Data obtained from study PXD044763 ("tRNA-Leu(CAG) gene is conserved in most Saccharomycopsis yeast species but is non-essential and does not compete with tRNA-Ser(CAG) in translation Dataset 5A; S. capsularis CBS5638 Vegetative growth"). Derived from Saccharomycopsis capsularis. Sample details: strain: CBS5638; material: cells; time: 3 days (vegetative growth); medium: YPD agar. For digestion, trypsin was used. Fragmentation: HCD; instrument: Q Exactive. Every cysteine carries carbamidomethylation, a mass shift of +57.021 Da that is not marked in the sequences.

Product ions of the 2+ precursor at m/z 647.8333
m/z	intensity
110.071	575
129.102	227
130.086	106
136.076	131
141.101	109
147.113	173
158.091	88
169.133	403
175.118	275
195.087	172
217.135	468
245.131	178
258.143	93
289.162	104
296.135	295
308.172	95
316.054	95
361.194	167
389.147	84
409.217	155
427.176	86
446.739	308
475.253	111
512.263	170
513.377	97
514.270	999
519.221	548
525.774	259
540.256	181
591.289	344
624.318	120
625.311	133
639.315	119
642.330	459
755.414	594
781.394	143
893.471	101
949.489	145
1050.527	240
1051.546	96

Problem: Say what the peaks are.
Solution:
mz,ion
175.118,y1
289.162,y3
514.270,y5
642.330,y6
755.414,y7
446.739,y8++
949.489,y9
475.253,y9++
1050.527,y10
525.774,y10++
591.289,y11++
245.131,b2
540.256,b5
781.394,b7
158.091,y1-NH3
625.311,y6-NH3
217.135,a2
512.263,a5
639.315,precursor-NH3++
195.087,int. GH
296.135,int. TGH
308.172,int. GHL
409.217,int. TGHL
427.176,int. MTGH
110.071,immonium H

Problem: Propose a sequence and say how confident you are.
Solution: {"IMTGHLQPQGGR": "very high"}